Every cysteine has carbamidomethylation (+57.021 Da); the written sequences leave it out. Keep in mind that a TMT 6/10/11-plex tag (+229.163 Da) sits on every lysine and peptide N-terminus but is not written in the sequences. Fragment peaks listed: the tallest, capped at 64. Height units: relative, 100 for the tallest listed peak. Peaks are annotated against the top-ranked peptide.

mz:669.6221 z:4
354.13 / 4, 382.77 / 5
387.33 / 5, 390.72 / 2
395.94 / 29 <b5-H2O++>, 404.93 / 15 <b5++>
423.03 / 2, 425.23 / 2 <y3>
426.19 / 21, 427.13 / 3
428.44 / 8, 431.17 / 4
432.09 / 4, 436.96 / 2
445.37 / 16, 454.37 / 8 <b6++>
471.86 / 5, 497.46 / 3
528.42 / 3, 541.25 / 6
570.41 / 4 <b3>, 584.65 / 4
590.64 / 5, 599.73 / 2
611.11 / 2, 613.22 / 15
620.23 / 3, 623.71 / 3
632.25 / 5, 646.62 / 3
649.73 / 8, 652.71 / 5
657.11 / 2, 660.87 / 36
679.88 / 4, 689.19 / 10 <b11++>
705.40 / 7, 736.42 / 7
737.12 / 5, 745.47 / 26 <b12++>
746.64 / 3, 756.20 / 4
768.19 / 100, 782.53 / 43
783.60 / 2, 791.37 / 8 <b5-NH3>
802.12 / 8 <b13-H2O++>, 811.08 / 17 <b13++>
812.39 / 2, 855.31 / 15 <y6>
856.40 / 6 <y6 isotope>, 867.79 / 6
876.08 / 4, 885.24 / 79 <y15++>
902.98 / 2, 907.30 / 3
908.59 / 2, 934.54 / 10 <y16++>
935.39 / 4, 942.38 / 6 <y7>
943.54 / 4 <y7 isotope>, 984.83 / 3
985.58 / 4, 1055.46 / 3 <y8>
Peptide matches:
1. ILNHTVPSGDLLMLSPFWLHR [99%]
Modifications: only the fixed ones
Formula: C122[13C]4H196N31[15N]O30S
Bonds covered: 9 of 20
Source protein: 24-hydroxycholesterol 7-alpha-hydroxylase (Cyp39a1, Q9JKJ9)
Residues: 355-375
Precursor neutral mass: 2674.459 Da
Stretches of unproven order: I1-N3, H4-T5, P7-L11, P16-W18, L19-R21

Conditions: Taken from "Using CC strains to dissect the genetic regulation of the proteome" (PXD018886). The biological material was derived from Mus musculus. The digest was prepared with trypsin. Note that the data were acquired on Orbitrap Fusion Lumos with CID fragmentation. Fragments were measured at unit resolution, so match them within 0.5 m/z.